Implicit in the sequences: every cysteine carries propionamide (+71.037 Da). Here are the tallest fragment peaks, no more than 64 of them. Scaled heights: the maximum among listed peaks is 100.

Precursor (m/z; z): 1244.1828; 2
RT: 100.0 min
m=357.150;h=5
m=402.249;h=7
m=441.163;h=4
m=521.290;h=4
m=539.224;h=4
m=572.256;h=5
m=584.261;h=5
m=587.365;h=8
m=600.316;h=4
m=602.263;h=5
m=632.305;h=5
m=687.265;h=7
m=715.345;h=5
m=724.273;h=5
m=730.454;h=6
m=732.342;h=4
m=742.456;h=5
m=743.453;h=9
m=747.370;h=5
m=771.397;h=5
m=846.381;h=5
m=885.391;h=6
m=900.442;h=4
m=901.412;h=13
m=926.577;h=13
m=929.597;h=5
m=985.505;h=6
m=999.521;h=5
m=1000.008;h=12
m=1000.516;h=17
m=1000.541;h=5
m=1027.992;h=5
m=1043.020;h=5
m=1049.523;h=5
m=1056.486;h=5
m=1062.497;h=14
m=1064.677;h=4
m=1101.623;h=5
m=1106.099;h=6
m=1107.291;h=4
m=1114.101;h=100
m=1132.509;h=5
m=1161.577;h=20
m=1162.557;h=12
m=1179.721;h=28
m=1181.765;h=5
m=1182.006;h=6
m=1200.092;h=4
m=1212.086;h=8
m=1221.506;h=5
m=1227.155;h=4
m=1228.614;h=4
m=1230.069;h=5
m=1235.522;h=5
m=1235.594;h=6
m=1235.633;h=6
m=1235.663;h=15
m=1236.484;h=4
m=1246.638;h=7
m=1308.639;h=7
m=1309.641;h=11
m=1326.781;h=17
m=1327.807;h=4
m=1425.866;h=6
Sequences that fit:
1) FIPGQGNNAYVFPGVALGVIAGGIR (confidence 0.90)
PTMs: none
Mass error: +3.1 ppm
From protein: NADP-dependent malic enzyme, mitochondrial (ME3, Q16798)
Location: 482-506
Protein's organism: Homo sapiens
Observed mass: 2486.351 Da
Cleavage: one end was not made by the enzyme
Peak identities: 402.249 = y4+, 742.456 = y8+, 926.577 = y10+, 1179.721 = y13+, 1326.781 = y14+, 1425.866 = y15+, 1114.101 = y23++, 600.316 = b6+, 1062.497 = b10+, 1161.577 = b11+, 1308.639 = b12+, 1235.663 = parent-NH3++, 357.150 = int GQGN, 1309.641 = b12+ isotope

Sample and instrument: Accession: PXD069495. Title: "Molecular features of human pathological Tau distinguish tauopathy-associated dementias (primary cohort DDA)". In terms of species, the sample is from Homo sapiens. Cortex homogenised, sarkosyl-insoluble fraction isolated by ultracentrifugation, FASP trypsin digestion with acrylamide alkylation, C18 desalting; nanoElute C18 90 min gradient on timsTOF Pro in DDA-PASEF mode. Conditions of this sample: material: cerebral cortex; clinical group: chronic traumatic encephalopathy; extract: sarkosyl-insoluble fraction. Protein digestion was performed with trypsin. Mass spectrometer: timsTOF Pro.